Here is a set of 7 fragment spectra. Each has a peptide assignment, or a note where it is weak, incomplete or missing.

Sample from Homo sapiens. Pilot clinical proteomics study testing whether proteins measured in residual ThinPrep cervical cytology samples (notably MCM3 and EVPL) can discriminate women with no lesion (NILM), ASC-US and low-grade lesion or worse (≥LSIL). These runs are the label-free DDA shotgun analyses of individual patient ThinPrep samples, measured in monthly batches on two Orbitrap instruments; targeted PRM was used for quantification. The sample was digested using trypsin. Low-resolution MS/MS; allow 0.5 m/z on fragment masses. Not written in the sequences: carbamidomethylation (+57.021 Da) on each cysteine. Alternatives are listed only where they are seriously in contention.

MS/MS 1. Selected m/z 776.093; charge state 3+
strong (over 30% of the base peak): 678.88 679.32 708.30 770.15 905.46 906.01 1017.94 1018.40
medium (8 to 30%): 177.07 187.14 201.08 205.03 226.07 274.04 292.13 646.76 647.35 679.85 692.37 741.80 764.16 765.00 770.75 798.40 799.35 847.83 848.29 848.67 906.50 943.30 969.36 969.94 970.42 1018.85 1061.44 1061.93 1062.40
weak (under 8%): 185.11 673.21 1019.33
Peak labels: none made
Proposed peptide: no reliable match
Measured neutral mass: 2325.257 Da

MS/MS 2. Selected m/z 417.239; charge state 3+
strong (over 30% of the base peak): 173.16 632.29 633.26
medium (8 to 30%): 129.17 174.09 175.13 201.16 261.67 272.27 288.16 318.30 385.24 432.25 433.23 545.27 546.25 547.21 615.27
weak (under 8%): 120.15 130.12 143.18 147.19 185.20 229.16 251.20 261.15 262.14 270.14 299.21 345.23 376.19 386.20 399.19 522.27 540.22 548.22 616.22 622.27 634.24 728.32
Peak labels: {"175.13": "y1", "272.27": "y2", "385.24": "y3", "522.27": "y4", "261.67": "y4 2+", "318.30": "y5 2+", "432.25": "y7 2+", "615.27": "b5", "728.32": "b6", "299.21": "b5-H2O 2+", "386.20": "y3 M+1", "616.22": "b5 M+1"}
Proposed peptide: ETRVD(+14.02)LHLPR, doubtful; alternatively E(+14.02)TRVDLHLPR, doubtful; alternatively ETR(+14.02)VDLHLPR, doubtful
The peaks do not settle the modification site.
Measured neutral mass: 1248.695 Da

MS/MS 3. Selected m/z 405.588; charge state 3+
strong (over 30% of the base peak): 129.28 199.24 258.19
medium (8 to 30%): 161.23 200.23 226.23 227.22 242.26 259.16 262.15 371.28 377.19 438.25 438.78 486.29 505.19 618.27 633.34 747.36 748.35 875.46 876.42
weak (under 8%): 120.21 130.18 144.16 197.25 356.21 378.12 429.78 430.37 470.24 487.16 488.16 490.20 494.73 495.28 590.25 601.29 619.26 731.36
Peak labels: none made
Proposed peptide: no reliable match
Measured neutral mass: 1213.742 Da

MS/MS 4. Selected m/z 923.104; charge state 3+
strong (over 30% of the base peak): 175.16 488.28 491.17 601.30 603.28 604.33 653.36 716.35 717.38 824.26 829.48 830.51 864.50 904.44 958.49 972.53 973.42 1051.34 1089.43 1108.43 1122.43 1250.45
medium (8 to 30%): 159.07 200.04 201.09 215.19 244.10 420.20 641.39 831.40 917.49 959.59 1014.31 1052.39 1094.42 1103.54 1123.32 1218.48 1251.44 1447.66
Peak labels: none made
Proposed peptide: no confident match
Measured neutral mass: 2766.290 Da

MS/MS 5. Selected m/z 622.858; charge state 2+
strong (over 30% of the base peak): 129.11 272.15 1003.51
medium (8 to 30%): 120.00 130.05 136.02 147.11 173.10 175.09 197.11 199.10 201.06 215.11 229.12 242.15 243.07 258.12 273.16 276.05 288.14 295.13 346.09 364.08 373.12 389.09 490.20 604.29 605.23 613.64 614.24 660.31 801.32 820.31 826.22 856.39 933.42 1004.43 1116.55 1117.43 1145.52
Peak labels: {"147.11": "y1", "276.05": "y2", "389.09": "y3", "490.20": "y4", "1003.51": "y8", "1116.55": "y9", "242.15": "b2", "856.39": "b7", "129.11": "y1-H2O", "258.12": "y2-H2O", "613.64": "p-H2O 2+", "1004.43": "y8 M+1"}
Proposed peptide: KIEE(+14.02)QLTLEK, doubtful; alternatively KIE(+14.02)EQLTLEK, doubtful
The peaks do not settle the modification site.
Measured neutral mass: 1243.701 Da

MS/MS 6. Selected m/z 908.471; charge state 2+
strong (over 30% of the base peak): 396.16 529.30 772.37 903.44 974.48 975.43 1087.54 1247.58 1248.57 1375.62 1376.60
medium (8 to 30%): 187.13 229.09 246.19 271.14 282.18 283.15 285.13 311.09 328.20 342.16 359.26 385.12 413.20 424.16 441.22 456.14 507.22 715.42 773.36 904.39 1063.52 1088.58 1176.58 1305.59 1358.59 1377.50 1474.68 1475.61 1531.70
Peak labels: {"246.19": "y2", "359.26": "y3", "529.30": "y5", "715.42": "y6", "772.37": "y7", "903.44": "y8", "974.48": "y9", "1087.54": "y10", "1247.58": "y11", "1375.62": "y12", "1474.68": "y13", "1531.70": "y14", "285.13": "b3", "342.16": "b4", "441.22": "b5", "229.09": "y2-NH3", "1358.59": "y12-NH3", "424.16": "b5-NH3", "413.20": "a5", "773.36": "y7 M+1", "904.39": "y8 M+1", "975.43": "y9 M+1", "1088.58": "y10 M+1", "1248.57": "y11 M+1", "1376.60": "y12 M+1"}
Proposed peptide: LGNGVQCLAMGWGLLGR(+14.02), fairly confident
Monoisotopic mass: 1814.9284 Da; Measured neutral mass: 1814.927 Da; Residues whose order the peaks leave open: L1-N3, G13-L14, G16-R17

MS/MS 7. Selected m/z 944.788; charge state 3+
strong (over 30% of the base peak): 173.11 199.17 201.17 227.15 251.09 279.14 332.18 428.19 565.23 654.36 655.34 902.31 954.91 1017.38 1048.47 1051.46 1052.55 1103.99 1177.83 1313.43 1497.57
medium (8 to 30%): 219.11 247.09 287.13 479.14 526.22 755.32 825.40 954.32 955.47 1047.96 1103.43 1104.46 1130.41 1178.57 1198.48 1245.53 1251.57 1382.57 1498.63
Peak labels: {"428.19": "y4", "279.14": "y5 2+", "654.36": "y6", "755.32": "y7", "902.31": "y8", "1017.38": "y9", "1130.41": "y10", "1245.53": "y11", "1382.57": "y12", "1497.57": "y13", "954.91": "y17 2+", "1048.47": "y18 2+", "1177.83": "y20 2+", "201.17": "b2", "332.18": "b3", "479.14": "b4", "173.11": "a2", "1103.43": "y19-NH3 2+ or y19-H2O 2+", "1251.57": "b21 2+ or y21 2+", "655.34": "y6 M+1", "1498.63": "y13 M+1"}
Proposed peptide: SLMFMQWGQLLDHDLDFTPEPAAR(+14.02), tentative; alternatively SLMFMQWGQLLDHDLDFTPE(+14.02)PAAR, doubtful
The peaks do not settle the modification site.
Measured neutral mass: 2831.342 Da